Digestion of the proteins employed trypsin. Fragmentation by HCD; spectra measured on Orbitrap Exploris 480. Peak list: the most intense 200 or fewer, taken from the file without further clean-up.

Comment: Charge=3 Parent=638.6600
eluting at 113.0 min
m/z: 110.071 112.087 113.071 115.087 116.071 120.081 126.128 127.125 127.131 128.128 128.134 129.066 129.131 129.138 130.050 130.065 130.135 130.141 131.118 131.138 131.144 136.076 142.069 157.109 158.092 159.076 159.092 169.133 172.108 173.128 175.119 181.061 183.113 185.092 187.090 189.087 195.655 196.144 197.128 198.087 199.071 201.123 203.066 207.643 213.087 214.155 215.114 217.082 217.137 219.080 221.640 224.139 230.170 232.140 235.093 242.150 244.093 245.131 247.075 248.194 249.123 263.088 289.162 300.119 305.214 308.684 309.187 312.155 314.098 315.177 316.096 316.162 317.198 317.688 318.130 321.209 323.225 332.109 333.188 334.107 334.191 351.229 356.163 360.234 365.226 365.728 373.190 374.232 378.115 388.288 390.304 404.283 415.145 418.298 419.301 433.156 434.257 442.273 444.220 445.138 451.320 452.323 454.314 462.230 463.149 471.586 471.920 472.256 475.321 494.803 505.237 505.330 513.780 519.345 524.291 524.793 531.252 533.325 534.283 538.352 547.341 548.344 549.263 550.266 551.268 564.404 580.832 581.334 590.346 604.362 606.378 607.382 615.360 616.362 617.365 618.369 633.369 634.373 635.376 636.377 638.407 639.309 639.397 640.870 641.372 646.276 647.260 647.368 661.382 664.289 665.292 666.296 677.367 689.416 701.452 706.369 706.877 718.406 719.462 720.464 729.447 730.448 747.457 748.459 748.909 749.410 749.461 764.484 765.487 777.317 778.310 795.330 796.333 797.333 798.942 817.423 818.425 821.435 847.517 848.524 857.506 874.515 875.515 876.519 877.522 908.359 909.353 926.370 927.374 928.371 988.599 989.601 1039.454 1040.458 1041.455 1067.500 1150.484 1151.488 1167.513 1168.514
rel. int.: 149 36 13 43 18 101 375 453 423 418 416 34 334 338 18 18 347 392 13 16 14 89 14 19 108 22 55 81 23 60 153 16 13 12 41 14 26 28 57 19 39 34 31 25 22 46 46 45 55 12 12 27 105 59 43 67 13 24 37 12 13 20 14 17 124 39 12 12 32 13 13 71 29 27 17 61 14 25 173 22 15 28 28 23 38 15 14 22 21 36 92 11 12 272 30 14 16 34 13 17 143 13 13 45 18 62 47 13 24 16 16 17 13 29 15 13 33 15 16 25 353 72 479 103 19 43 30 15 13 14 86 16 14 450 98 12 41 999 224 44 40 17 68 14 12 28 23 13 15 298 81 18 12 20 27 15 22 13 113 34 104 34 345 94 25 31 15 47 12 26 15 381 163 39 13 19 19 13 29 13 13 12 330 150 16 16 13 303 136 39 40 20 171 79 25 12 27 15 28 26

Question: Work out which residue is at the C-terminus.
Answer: R, that is, arginine.

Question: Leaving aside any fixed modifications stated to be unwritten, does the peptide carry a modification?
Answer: Yes, this peptide has a TMTpro tag on the N-terminus.

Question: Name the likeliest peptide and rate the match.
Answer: (+304.21)-IESIQLMMDSETGR, 99%

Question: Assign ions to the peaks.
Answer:
imm. R-NH3 112.087
reporter ion 126.128
reporter ion 127.125
reporter ion 127.131
reporter ion 128.128
reporter ion 128.134
reporter ion 129.131
reporter ion 129.138
reporter ion 130.135
reporter ion 130.141
reporter ion 131.138
reporter ion 131.144
y1-H2O 157.109
y1-NH3 158.092
internal TG 159.076
internal SI-CO 173.128
y1 175.119
internal SI-H2O 183.113
internal ES-CO 189.087
internal ES-H2O 199.071
internal SI 201.123
internal DS 203.066
internal IQ-CO 214.155
y2-NH3 215.114
internal ES 217.082
internal LM-CO 217.137
internal MD-CO 219.080
y2 232.140
internal MM-CO 235.093
internal IQ 242.150
internal LM 245.131
internal MD 247.075
internal MM 263.088
internal SET-H2O 300.119
cleaved tag 305.214
internal DSE-H2O 314.098
y3-H2O 315.177
internal MDS-H2O 316.096
y3-NH3 316.162
internal SET 318.130
internal DSE 332.109
y3 333.188
internal MDS 334.107
y3 isotope 334.191
internal QLM 373.190
internal MMD 378.115
a1 390.304
b1 418.298
b1 isotope 419.301
internal DSET 433.156
y4-H2O 444.220
y4 462.230
internal MDSE 463.149
a2 519.345
y5-H2O 531.252
b2 547.341
b2 isotope 548.344
y5 549.263
y5 isotope 550.266
y5 2nd isotope 551.268
a3 606.378
a3 isotope 607.382
b3-H2O 616.362
b3-H2O isotope 617.365
b3-H2O 2nd isotope 618.369
b3 634.373
b3 isotope 635.376
b3 2nd isotope 636.377
y6-H2O 646.276
y6-NH3 647.260
y6 664.289
y6 isotope 665.292
y6 2nd isotope 666.296
a4 719.462
a4 isotope 720.464
b4-H2O 729.447
b4-H2O isotope 730.448
b4 747.457
b4 isotope 748.459
b4 2nd isotope 749.461
y7-H2O 777.317
y7-NH3 778.310
y7 795.330
y7 isotope 796.333
y7 2nd isotope 797.333
a5 847.517
a5 isotope 848.524
b5-H2O 857.506
b5 875.515
b5 isotope 876.519
b5 2nd isotope 877.522
y8-H2O 908.359
y8 926.370
y8 isotope 927.374
y8 2nd isotope 928.371
b6 988.599
b6 isotope 989.601
y9 1039.454
y9 isotope 1040.458
y9 2nd isotope 1041.455
y10-NH3 1150.484
y10-NH3 isotope 1151.488
y10 1167.513
y10 isotope 1168.514

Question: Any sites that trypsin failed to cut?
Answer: There are none.

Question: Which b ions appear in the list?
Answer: b1, b2, b3, b4, b5 and b6.

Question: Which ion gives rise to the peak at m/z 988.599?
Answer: The peak at m/z 988.599 is b6: the first 6 residues (IESIQL), charge 1+.